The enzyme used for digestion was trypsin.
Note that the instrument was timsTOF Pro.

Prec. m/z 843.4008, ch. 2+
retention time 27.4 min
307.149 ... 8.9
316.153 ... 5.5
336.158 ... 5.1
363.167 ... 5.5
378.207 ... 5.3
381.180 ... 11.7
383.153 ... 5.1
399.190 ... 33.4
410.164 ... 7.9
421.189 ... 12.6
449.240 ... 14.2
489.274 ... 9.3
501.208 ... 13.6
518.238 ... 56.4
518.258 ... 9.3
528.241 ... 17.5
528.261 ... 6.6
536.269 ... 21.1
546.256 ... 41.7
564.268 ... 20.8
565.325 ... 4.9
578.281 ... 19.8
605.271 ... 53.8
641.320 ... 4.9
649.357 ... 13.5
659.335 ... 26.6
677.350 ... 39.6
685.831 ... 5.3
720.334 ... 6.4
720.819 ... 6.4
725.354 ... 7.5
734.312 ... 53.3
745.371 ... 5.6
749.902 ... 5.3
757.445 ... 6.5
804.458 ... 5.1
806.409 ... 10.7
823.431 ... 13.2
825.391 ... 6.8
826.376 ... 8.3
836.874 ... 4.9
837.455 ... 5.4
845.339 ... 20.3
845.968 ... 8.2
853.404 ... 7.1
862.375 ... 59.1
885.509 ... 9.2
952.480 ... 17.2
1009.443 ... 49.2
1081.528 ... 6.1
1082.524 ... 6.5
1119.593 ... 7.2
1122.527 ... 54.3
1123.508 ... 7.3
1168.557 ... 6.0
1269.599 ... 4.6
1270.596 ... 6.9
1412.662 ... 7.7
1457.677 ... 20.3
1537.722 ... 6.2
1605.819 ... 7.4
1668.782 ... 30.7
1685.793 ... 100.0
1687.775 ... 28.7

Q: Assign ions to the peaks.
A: [(307.15, "y2 +C[+57.0215]K"), (421.19, "y3 +N"), (518.24, "y4 +P"), (605.27, "y5 +S"), (734.31, "y6 +E"), (862.38, "y7 +Q"), (1009.44, "y8 +F"), (1122.53, "y9 +I"), (1269.60, "y10 +F"), (685.83, "y11++ +T"), (1457.68, "y12 +S"), (316.15, "b3 +EVS"), (564.27, "b5 +TF"), (677.35, "b6 +I"), (952.48, "b8 +FQ"), (1081.53, "b9 +E"), (1168.56, "b10 +S"), (501.21, "y4-NH3"), (845.34, "y7-NH3"), (720.33, "y12-H2O++"), (720.82, "y12-NH3++"), (399.19, "b4-H2O"), (546.26, "b5-H2O"), (659.34, "b6-H2O"), (806.41, "b7-H2O"), (649.36, "a6"), (1685.79, "p"), (336.16, "internal STF"), (449.24, "internal STFI"), (1082.52, "b9 13C"), (1270.60, "y10 13C")]

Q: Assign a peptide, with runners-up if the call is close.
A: EVSTFIFQESPNC[+57.0215]K
Probability: 0.99
Alternatives: none

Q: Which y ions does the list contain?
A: y2, y3, y4, y5, y6, y7, y8, y9, y10, y11 and y12.

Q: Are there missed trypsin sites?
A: Missed cleavages: none.

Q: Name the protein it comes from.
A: S15 sporozoite-expressed protein (PBANKA_1422900, A0A509AUC3), residues 326 to 339.